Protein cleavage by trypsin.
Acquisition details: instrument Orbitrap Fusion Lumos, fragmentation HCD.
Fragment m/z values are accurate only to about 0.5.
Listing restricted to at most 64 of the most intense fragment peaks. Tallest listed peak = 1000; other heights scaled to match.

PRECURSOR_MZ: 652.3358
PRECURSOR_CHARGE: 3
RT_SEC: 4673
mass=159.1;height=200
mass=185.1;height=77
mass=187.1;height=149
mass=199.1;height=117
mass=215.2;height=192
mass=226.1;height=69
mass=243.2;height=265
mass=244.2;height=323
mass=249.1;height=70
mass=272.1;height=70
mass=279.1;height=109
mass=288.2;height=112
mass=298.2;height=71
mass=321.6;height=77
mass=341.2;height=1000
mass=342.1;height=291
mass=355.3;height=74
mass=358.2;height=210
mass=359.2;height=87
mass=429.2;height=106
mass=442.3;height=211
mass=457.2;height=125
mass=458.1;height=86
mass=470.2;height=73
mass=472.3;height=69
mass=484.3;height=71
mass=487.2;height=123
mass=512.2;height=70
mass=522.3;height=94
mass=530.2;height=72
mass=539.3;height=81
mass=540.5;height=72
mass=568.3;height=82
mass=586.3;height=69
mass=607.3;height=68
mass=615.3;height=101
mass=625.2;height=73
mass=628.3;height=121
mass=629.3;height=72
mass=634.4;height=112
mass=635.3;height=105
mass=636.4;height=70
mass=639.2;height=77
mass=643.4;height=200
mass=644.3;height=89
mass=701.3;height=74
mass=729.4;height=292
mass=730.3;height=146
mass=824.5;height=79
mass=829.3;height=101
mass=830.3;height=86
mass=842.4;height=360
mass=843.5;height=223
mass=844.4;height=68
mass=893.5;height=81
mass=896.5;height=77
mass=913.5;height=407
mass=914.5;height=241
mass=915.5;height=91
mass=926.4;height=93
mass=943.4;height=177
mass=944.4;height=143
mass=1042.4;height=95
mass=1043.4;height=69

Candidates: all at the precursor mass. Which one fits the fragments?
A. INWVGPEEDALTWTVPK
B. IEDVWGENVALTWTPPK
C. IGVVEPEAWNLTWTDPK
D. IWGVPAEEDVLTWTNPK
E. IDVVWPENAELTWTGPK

B: IEDVWGENVALTWTPPK. b and y ions matched in the spectrum: 4 for A, 14 for B, 4 for C, 2 for D and 1 for E.

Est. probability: 99%
Explained peaks: imm. W 159.1, a2 215.2, b2 243.2, y2 244.2, y3 341.2, b3 358.2, a4 429.2, y4 442.3, b4 457.2, b8²⁺ 472.3, a5 615.3, b5-H2O 625.2, y5 628.3, b5 643.4, b5+i 644.3, y6 729.4, y6+i 730.3, y7-H2O 824.5, b7 829.3, y7 842.4, y7+i 843.5, y8 913.5, y8+i 914.5, b8 943.4, b9 1042.4, b9+i 1043.4